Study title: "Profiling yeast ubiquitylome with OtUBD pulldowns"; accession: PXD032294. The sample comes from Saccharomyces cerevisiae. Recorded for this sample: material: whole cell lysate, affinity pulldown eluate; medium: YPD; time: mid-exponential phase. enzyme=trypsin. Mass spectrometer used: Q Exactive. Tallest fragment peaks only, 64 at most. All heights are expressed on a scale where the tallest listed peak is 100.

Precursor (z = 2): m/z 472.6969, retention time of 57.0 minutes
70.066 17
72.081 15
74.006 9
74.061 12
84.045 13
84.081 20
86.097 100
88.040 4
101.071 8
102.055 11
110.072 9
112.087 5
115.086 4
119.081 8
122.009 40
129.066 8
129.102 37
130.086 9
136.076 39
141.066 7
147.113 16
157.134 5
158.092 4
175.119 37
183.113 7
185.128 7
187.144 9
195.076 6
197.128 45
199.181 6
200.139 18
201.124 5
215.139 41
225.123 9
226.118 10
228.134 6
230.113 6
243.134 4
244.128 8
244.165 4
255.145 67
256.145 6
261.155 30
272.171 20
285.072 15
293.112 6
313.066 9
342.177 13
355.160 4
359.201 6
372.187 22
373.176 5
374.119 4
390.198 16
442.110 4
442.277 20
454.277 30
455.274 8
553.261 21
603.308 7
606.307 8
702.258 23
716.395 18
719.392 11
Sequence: ELC(+45.99)YENK 99%
Mods: methylthio (MMTS) blocking on C3
Molecular formula: C39H61N9O14S2
Theoretical neutral mass: 943.3779 Da
Mass error: +1.4 ppm
Share of listed intensity explained: 43%
Cleavages seen: 5 of 6
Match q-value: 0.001
From protein: Proteasome subunit beta type-1 (PRE3, P38624)
Protein positions: 103-109
Taxon: Saccharomyces cerevisiae
Residues whose order the peaks leave open: E1-L2
Matched peaks: y(1) 147.113, y(2) 261.155, y(3) 390.198, y(4) 553.261, y(5) 702.258, b(2) 243.134, y(1)-H2O 129.102, y(1)-NH3 130.086, y(2)-NH3 244.128, y(3)-H2O 372.187, y(3)-NH3 373.176, b(2)-H2O 225.123, b(3)-H2O 374.119, a(1) 102.055, a(2) 215.139, internal-C(+45.99)YE 442.110, immonium E-H2O 84.045, immonium K-NH3 84.081, immonium L/I 86.097, immonium Y 136.076